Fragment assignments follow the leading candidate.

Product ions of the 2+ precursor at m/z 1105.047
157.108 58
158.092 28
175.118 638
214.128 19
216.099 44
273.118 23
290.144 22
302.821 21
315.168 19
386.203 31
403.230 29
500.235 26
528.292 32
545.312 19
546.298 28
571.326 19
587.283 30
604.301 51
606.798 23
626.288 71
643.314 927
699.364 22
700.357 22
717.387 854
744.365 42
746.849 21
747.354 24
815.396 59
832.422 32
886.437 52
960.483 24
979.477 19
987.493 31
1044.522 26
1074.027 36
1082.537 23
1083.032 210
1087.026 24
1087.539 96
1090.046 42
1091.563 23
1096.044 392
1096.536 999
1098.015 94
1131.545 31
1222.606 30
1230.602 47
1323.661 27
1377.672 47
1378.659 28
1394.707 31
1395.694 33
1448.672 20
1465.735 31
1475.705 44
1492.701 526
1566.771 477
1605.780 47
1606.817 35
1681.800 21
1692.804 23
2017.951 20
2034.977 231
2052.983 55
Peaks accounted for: y1-H2O = 157.108, y1-NH3 = 158.092, y1 = 175.118, b2 = 214.128, internal-GTG = 216.099, y2-NH3 = 273.118, y2 = 290.144, internal-ISN = 315.168, y3-NH3 = 386.203, y3 = 403.230, b6 = 528.292, y5-NH3 = 587.283, y5 = 604.301, b14-H2O++ = 606.798, b7-NH3 = 626.288, b7 = 643.314, y6-NH3 = 700.357, y6 = 717.387, b8 = 744.365, b16++ = 746.849, b16++ iso1 = 747.354, b9 = 815.396, y7 = 832.422, b10 = 886.437, b20++ = 960.483, y8 = 979.477, b11 = 987.493, b12 = 1044.522, prec-H2O++ = 1096.044, prec-NH3++ = 1096.536, b13 = 1131.545, y11 = 1222.606, b14 = 1230.602, y12 = 1323.661, b15 = 1377.672, y13 = 1394.707, y14 = 1465.735, b16-NH3 = 1475.705, b16 = 1492.701, y15 = 1566.771, b17 = 1605.780, y16 = 1681.800, b18 = 1692.804, b21-NH3 = 2017.951, b21 = 2034.977, y21 = 2052.983
Best match: RGTGGVDTAATGSVFDISNLDR, probability 99%
Matched intensity: 89%
From protein: Creatine kinase U-type, mitochondrial (Ckmt1, P30275)
Position in protein: 354-375
Stretches of unproven order: T3-V6

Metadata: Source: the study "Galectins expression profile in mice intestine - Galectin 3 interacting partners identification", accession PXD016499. The sample material stems from Mus musculus. Proteins were subjected to digestion with trypsin. Fragmented using HCD.